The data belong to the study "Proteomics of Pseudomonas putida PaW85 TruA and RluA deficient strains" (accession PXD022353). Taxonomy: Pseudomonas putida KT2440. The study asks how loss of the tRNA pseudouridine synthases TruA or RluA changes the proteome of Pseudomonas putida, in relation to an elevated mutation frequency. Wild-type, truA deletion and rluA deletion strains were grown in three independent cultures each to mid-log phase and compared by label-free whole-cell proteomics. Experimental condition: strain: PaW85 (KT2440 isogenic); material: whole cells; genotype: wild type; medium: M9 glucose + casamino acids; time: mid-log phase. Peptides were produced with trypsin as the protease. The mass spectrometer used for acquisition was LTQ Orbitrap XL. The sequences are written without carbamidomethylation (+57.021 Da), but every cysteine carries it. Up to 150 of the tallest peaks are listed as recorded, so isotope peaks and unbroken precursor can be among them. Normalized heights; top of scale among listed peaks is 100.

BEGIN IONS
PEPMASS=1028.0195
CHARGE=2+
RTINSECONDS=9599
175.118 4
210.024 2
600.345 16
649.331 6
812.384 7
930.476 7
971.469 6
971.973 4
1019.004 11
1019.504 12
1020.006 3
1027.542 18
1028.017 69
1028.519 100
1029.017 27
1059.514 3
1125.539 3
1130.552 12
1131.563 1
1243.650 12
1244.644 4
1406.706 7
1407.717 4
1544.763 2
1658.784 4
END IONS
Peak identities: y1 +R 175.118 | y6 600.345 | y9 +GCI 930.476 | y10 +E 1059.514 | y11 +A 1130.552 | y12 +L 1243.650 | y13 +Y 1406.706 | y15 +DH 1658.784 | y18^2 +PSV 971.469 | b6 649.331 | b7 +Y 812.384 | b10 +LAE 1125.539 | parent-H2O^2 1019.004 | parent^2 1028.017 | y18^2+i 971.973 | parent-H2O^2+i 1019.504 | parent-H2O^2+2i 1020.006 | parent^2+i 1028.519 | parent^2+2i 1029.017 | y11+i 1131.563 | y12+i 1244.644 | y13+i 1407.717
Candidate peptides:
1. LPSVDHYLAEGCIPGGTLR (99%)
Modifications: only the fixed ones
Elemental formula: C90H143N25O28S
Precursor mass error: -0.5 ppm
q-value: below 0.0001
Taxon: Pseudomonas putida